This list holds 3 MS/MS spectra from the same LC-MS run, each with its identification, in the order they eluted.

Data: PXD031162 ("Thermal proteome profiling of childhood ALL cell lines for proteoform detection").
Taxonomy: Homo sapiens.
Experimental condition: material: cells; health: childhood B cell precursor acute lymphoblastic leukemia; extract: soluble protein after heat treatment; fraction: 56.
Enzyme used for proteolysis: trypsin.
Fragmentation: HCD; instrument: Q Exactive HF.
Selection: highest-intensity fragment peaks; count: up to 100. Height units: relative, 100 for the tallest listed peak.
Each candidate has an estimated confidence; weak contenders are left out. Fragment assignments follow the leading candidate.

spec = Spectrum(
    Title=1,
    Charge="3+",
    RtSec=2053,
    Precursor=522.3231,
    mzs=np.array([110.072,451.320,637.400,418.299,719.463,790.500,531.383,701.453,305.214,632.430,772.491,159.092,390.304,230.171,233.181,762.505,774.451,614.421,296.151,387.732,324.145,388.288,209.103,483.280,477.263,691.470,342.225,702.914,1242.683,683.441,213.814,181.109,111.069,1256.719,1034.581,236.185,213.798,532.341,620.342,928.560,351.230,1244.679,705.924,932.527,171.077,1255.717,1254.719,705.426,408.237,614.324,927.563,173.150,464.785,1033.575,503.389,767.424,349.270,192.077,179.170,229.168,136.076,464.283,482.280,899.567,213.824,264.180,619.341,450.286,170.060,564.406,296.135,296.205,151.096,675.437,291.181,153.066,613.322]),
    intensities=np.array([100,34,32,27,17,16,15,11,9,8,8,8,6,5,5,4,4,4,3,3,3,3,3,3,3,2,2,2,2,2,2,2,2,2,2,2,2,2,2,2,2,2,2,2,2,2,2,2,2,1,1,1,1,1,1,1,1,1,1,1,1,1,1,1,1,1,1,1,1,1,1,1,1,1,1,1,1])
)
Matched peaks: y1 451.320, y2 637.400, y3 774.451, y3^2 387.732, y5 932.527, y6 1033.575, b1 418.299, b2 531.383, b3 632.430, b4 719.463, b5 790.500, b6 927.563, b6^2 464.283, b3-H2O 614.421, b4-H2O 701.453, b5-H2O 772.491, a1 390.304, a2 503.389, a4 691.470, a5 762.505, a6 899.567, int. AH-CO 181.109, int. AH 209.103, int. SAH 296.135, int. HW-CO 296.151, int. HW 324.145, imm H 110.072, imm W 159.092, intact tag 305.214, b6^2 13C 464.785, b6 13C 928.560, y6 13C 1034.581
Candidate peptides:
  [TMTpro]-LITSAHWK[TMTpro] with an M+1 precursor, probability 99%
Modifications: a TMTpro tag on the N-terminus and a TMTpro tag on K8
Intensity explained: 81%
Cleavages seen: 7 of 7
Source protein: E3 ubiquitin-protein ligase UBR4 (UBR4, Q5T4S7)
Order not shown by the fragments: none

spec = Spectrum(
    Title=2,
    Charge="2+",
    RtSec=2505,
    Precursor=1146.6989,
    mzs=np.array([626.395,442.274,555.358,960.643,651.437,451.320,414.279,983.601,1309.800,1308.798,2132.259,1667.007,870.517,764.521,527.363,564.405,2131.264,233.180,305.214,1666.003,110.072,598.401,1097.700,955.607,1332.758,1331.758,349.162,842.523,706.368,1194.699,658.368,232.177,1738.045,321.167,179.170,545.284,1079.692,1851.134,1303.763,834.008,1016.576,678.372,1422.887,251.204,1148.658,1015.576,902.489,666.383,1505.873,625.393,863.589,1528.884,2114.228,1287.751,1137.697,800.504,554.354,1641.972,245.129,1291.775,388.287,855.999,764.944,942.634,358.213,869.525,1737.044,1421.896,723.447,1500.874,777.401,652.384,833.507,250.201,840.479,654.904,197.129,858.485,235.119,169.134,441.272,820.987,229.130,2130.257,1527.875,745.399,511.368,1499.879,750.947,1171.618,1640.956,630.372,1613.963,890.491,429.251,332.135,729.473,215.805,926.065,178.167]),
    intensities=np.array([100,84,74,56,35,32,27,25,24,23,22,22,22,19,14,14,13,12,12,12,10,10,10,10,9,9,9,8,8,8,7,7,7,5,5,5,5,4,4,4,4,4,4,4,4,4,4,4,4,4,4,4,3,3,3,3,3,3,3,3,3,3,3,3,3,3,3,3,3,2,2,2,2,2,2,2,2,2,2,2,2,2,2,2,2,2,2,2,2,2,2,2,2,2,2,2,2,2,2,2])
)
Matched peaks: y1 451.320, y2 564.405, y3 651.437, y4 764.521, y5 863.589, y6 960.643, y7 1097.700, y9 1308.798, y9^2 654.904, y12 1666.003, y12^2 833.507, y13 1737.044, b1 442.274, b2 555.358, b3 626.395, b4 723.447, b5 870.517, b6 983.601, b8 1194.699, b9 1331.758, b9^2 666.383, b11 1527.875, b12 1640.956, b12^2 820.987, y6-H2O 942.634, y7-H2O 1079.692, y9-NH3 1291.775, a1 414.279, a2 527.363, a3 598.401, a5 842.523, a6 955.607, a9 1303.763, a11 1499.879, int. PV-CO 169.134, int. PV 197.129, int. HP 235.119, int. PF 245.129, int. PNH 349.162, int. PFL 358.213, int. LAPF 429.251, int. PNHPV 545.284, int. PNHPVI 658.368, int. PFLPNH 706.368, imm H 110.072, intact tag 305.214, y12^2 13C 834.008, y9 13C 1309.800, b9 13C 1332.758, a11 13C 1500.874, b11 13C 1528.884, b12 13C 1641.972, y12 13C 1667.007, y13 13C 1738.045
Candidate peptides:
  [TMTpro]-HLAPFLPNHPVISLK[TMTpro] with an M+1 precursor, probability 99%
Modifications: a TMTpro tag on the N-terminus and a TMTpro tag on K15
Intensity explained: 82%
Cleavages seen: 13 of 14
Source protein: Glycine dehydrogenase (decarboxylating), mitochondrial (GLDC, P23378)
Order not shown by the fragments: P7-N8

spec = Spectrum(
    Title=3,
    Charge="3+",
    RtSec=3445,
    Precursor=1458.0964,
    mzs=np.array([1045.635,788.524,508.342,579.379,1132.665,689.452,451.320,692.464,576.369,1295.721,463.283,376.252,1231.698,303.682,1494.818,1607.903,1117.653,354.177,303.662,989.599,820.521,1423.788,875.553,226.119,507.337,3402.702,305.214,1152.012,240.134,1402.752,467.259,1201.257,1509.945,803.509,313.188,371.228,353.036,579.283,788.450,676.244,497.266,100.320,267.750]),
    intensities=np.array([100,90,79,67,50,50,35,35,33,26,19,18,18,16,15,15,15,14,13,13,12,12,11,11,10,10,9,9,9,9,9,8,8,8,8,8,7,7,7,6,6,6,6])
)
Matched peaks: y1 451.320, y2 508.342, y3 579.379, y4 692.464, y5 820.521, y7 1045.635, y8 1132.665, y9 1295.721, y10 1423.788, y11 1494.818, y12 1607.903, b1 376.252, b2 463.283, b3 576.369, b4 689.452, b5 788.524, b6 875.553, b7 989.599, b8 1117.653, b9 1231.698, b11 1402.752, int. PQ 226.119, int. LAQ 313.188, int. PQQ 354.177, int. LASV 371.228, int. PQQL 467.259, intact tag 305.214
Candidate peptides:
  [TMTpro]-ASLLVSNQNGNM[Oxidation]YTSSVYGSLASVLAQYSPQQLAGK[TMTpro] with an M+1 precursor, probability 90%
  [TMTpro]-ASLLVSNQNGN[Deamidated]M[Oxidation]YTSSVYGSLASVLAQYSPQQLAGK[TMTpro], probability 5%
Modifications: a TMTpro tag on the N-terminus, oxidation on M12 and a TMTpro tag on K36
Intensity explained: 85%
Cleavages seen: 21 of 35
Source protein: Hydroxymethylglutaryl-CoA synthase, cytoplasmic (HMGCS1, Q01581)
Order not shown by the fragments: G10-N11, M12-V24, P30-Q31